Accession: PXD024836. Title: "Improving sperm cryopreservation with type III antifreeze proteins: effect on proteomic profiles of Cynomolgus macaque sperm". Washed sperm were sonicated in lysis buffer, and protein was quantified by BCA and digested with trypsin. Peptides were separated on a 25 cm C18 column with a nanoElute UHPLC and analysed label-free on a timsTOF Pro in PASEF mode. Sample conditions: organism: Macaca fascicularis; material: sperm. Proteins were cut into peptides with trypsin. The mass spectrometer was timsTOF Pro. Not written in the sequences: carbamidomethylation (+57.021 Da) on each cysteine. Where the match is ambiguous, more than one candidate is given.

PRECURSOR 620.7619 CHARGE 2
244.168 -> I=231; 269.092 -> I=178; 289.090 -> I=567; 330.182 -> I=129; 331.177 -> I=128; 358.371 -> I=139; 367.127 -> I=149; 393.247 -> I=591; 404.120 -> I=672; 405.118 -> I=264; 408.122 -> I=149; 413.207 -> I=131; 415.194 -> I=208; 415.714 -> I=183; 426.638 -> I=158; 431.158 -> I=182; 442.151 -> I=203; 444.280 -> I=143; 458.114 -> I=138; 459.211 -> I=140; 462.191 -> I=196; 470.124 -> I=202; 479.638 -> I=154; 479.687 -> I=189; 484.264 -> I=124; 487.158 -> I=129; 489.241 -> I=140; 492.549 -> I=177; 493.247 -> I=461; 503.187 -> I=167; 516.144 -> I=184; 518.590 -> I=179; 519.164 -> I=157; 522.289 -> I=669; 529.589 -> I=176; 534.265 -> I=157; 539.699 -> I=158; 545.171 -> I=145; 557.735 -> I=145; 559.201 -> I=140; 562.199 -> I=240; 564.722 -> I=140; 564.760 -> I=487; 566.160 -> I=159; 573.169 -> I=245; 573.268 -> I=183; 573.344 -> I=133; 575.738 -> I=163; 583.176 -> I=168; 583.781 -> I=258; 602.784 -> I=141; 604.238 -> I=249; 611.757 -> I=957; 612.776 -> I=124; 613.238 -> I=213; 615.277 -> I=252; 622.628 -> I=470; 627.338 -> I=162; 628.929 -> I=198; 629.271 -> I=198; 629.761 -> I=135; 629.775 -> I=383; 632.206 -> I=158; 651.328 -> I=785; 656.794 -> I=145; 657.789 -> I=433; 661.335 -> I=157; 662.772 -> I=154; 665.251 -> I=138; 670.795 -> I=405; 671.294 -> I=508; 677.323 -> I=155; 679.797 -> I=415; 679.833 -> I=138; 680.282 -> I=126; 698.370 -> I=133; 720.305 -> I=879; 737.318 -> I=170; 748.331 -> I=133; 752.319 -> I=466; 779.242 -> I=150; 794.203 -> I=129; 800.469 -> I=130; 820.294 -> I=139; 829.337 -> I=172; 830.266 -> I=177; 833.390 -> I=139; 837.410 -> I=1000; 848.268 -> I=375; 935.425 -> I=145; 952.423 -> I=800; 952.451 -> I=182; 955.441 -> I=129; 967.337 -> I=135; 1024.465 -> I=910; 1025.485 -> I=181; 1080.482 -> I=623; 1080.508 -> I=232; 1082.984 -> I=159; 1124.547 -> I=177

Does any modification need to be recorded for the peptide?
No modification to report.

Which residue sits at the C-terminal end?
Lysine (K)

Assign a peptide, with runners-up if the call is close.
CGADWEEFVK
Posterior probability: 99%

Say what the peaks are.
289.09 → b3
393.25 → y3
404.12 → b4
522.29 → y4
611.76 → prec-18^2
651.33 → y5
830.27 → b7-18
837.41 → y6
848.27 → b7
935.43 → y7-17
952.45 → y7
1080.51 → y9

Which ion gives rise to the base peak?
That's y6 at m/z 837.410, in other words the last 6 residues (WEEFVK), charge 1+.